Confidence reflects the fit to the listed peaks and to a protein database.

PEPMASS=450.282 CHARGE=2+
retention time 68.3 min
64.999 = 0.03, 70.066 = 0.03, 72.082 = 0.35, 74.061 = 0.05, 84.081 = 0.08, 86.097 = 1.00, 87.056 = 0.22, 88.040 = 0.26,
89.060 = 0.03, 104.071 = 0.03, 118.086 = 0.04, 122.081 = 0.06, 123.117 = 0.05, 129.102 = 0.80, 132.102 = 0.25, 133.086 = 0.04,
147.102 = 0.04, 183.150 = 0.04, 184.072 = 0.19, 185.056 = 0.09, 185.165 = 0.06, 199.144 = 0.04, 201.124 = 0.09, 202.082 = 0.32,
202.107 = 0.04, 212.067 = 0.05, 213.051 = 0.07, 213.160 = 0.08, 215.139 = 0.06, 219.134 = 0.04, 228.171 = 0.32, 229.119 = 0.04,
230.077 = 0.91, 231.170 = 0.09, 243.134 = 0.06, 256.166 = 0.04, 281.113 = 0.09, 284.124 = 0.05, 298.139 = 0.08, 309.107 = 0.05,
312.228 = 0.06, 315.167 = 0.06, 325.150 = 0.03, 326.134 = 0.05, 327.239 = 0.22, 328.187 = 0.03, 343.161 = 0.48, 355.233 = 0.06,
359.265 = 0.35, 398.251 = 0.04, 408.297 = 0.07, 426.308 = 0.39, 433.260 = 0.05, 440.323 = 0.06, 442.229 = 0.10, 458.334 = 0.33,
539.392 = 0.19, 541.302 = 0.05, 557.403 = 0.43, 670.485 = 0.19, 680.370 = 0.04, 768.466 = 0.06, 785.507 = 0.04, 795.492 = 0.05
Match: NDIVVKVL, confident, 99%
Chemical formula: C41H74N10O12
Calculated mass: 898.5488 Da
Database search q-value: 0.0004
From protein: Scaffold protein ILK (ILK, Q13418)
Protein's organism: Homo sapiens
Neutral mass: 898.549 Da
Assignments: 72.08 is imm. V | 84.08 is imm. K-NH3 | 86.10 is imm. L/I | 87.06 is a1 | 88.04 is imm. D | 132.10 is y1 | 199.14 is internal VV | 201.12 is internal DI-CO | 202.08 is a2 | 212.07 is b2-H2O | 213.05 is b2-NH3 | 213.16 is y2-H2O | 228.17 is internal VK | 229.12 is internal DI | 230.08 is b2 | 231.17 is y2 | 312.23 is internal IVV | 315.17 is a3 | 325.15 is b3-H2O | 326.13 is b3-NH3 | 327.24 is internal VVK | 328.19 is internal DIV | 343.16 is b3 | 359.27 is y3 | 426.31 is internal VVKV | 440.32 is y4-H2O | 442.23 is b4 | 458.33 is y4 | 541.30 is b5 | 557.40 is y5 | 670.49 is y6 | 768.47 is b7 | 785.51 is y7

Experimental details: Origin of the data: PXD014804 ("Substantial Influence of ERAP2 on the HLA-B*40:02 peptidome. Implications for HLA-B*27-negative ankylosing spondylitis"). Origin (species): Homo sapiens. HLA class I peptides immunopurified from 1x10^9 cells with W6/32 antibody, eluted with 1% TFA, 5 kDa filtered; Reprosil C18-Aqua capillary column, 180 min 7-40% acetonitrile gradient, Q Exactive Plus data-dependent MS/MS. Conditions of this sample: strain: HMy2.C1R transfected with HLA-B*40:02; material: B lymphoblastoid cells; extract: HLA class I-bound peptides (W6/32 immunoaffinity, acid elution). These peptides were analyzed without prior protease digestion. Fragmentation was done with HCD.